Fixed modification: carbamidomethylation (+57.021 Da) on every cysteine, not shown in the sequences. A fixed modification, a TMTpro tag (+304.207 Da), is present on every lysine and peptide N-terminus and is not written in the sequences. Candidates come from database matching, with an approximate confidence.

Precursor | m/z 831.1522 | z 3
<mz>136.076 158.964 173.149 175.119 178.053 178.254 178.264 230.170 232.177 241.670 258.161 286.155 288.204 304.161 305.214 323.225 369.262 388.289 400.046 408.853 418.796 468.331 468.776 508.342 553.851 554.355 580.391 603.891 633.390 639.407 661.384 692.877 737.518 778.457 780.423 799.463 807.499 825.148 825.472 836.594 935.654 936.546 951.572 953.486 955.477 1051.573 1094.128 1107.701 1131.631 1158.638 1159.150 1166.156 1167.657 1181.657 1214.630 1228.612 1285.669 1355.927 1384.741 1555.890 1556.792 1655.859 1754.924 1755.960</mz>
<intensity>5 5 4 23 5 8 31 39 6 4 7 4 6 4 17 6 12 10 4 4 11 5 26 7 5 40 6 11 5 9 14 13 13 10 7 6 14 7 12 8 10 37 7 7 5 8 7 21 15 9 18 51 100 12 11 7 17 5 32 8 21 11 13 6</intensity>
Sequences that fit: {"KVVGDVAYDEAKER": "99%"}
Formula: C92[13C]21H186N22[15N]6O33; Monoisotopic mass: 2490.4264 Da; Share of listed intensity explained: 51%; Bond coverage: 12 of 13; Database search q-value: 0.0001; Source protein: C-1-tetrahydrofolate synthase, cytoplasmic (Mthfd1, Q922D8); Position in protein: 251-264; Taxon: Mus musculus; Observed mass: 2490.435 Da
Assigned peaks: y1 +R 175.119, y2 +E 304.161, y4 +AK 807.499, y5 +E 936.546, y5++ 468.776, y6 +D 1051.573, y7 +Y 1214.630, y8 +A 1285.669, y9 +V 1384.741, y9++ 692.877, y11 +GD 1556.792, y12 +V 1655.859, y13 +V 1754.924, b1 +K 737.518, b1++ 369.262, b2 +V 836.594, b2++ 418.796, b3 +V 935.654, b3++ 468.331, b5 +GD 1107.701, b5++ 554.355, b6++ +V 603.891, b7++ +A 639.407, b9 +YD 1555.890, b9++ 778.457, b11 +EA 1755.960, y2-H2O 286.155, precursor-H2O+++ 825.148, precursor-NH3+++ 825.472, int EAK 633.390, imm(Y) 136.076, whole tag 305.214

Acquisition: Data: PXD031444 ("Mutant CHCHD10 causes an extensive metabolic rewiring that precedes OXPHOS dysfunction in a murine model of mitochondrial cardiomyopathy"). Taxonomy: Mus musculus. Conditions of this sample: material: heart. Protease for the digest: trypsin. Instrument: Orbitrap Fusion Lumos, HCD.